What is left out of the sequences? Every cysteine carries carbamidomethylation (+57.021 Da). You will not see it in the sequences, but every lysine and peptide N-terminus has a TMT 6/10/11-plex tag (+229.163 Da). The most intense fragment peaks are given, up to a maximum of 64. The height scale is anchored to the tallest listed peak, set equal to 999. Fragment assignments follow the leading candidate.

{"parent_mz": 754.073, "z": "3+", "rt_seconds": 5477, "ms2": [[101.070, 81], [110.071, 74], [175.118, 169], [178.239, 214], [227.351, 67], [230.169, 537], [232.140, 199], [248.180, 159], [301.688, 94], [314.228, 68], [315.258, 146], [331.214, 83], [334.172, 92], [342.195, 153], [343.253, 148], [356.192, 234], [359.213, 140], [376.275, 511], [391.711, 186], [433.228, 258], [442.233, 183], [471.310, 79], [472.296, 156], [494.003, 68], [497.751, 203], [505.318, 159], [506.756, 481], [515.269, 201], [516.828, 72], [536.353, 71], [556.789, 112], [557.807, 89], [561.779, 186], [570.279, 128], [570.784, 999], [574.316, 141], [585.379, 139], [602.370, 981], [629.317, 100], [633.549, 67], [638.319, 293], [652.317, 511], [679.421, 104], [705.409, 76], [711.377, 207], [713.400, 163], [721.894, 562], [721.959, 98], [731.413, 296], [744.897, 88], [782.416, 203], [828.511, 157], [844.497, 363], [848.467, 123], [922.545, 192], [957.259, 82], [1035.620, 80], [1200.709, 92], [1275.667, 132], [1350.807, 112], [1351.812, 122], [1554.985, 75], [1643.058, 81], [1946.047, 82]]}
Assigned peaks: y1 376.275, y2 505.318, y3 602.370, y3++ 301.688, y4 731.413, y5 844.497, b1 331.214, b3 574.316, b4 711.377, b4++ 356.192, b5 782.416, b5++ 391.711, b6++ 442.233, b7++ 506.756, b8++ 570.784, b9++ 652.317, y4-H2O 713.400, b6-H2O++ 433.228, b7-H2O++ 497.751, b8-H2O++ 561.779, immonium Q 101.070, immonium H 110.071, tag ion 230.169
Sequences that fit:
* TGWHATEQYIIEPEK: 99%
Chemical formula: C98[13C]8H160N22[15N]2O30
Monoisotopic mass: 2259.1941 Da
Bond coverage: 13 of 14
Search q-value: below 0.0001
From protein: Dimethylglycine dehydrogenase (DMGDH, A0ABI7YBQ1)
Location: 152-166
Observed mass: 2259.197 Da

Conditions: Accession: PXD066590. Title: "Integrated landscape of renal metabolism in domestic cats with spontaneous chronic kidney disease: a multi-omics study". Sample source (organism): Felis catus. Sample conditions: material: kidney cortex. Proteins were cut into peptides with trypsin. The peptides were measured on Orbitrap Fusion Lumos.